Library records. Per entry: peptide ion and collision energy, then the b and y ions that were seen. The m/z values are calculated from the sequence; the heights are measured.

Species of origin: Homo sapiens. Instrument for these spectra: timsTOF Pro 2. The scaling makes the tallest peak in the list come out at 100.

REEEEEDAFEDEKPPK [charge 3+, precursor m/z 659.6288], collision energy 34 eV
341.218	40	y3
415.194	32	b3
459.178	100	b7(2+)
469.313	48	y4
530.769	47	y9(2+)
544.236	50	b4
673.279	36	b5
713.383	32	y6
802.321	63	b6
842.425	99	y7
917.348	33	b7
988.385	59	b8
989.494	35	y8
1060.531	23	y9

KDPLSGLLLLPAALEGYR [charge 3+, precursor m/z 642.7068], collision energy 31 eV
438.732	100	y8(2+)
524.246	31	y4
598.320	37	b6
711.404	24	b7
779.405	36	y7
824.488	32	b8
876.457	44	y8
937.572	20	b9
1102.625	20	y10

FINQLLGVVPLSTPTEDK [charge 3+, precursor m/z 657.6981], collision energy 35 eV
492.230	24	y4
494.253	100	y9(2+)
503.261	57	b4
543.787	24	y10(2+)
589.283	65	y5
616.345	50	b5
690.330	34	y6
729.429	44	b6
777.362	73	y7
786.451	54	b7
885.519	75	b8
890.447	30	y8
984.588	23	b9
987.499	69	y9
1086.568	36	y10

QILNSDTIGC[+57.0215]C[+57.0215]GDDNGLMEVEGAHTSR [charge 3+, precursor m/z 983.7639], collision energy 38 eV
469.277	59	b4
493.239	72	y9(2+)
500.258	66	y4
628.316	80	y6
757.359	57	y7
758.346	33	y14(2+)
856.427	38	y8
885.468	65	b8
985.470	35	y9
1004.401	100	y18(2+)
1032.912	60	y19(2+)
1139.978	55	y21(2+)
1197.491	47	y22(2+)
1354.571	89	y25(2+)

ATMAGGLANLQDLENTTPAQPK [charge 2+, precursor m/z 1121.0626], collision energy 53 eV
372.224	51	y3
540.314	77	y5
602.297	49	b7
641.362	75	y6
673.334	33	b8
900.461	52	b10
1028.519	55	b11
1098.579	64	y10
1143.546	46	b12
1213.606	35	y11
1341.664	55	y12
1568.792	100	y14

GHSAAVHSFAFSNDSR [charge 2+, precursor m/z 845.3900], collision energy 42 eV
424.194	57	b5
523.262	78	b6
747.353	100	b8
796.358	85	y7
943.427	62	y8
1167.518	62	y10

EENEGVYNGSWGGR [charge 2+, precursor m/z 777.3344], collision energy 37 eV
373.135	45	b3
502.178	53	b4
559.199	42	b5
562.273	23	y5
619.295	38	y6
658.268	70	b6
733.338	22	y7
896.401	69	y8
995.469	100	y9
1052.491	41	y10

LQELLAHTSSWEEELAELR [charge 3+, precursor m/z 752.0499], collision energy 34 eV
371.193	100	b3
417.246	59	y3
484.277	54	b4
488.283	44	y4
497.272	93	b9(2+)
587.791	68	y9(2+)
601.367	63	y5
631.307	50	y10(2+)
730.409	33	y6
793.876	38	y13(2+)
827.391	39	b14(2+)
829.394	62	y14(2+)
859.452	64	y7
883.933	87	b15(2+)
885.936	54	y15(2+)
942.479	42	y16(2+)
988.495	45	y8
1007.000	51	y17(2+)
1080.568	23	b10
1261.606	27	y10
1266.648	54	b11
1348.638	4	y11
1395.690	39	b12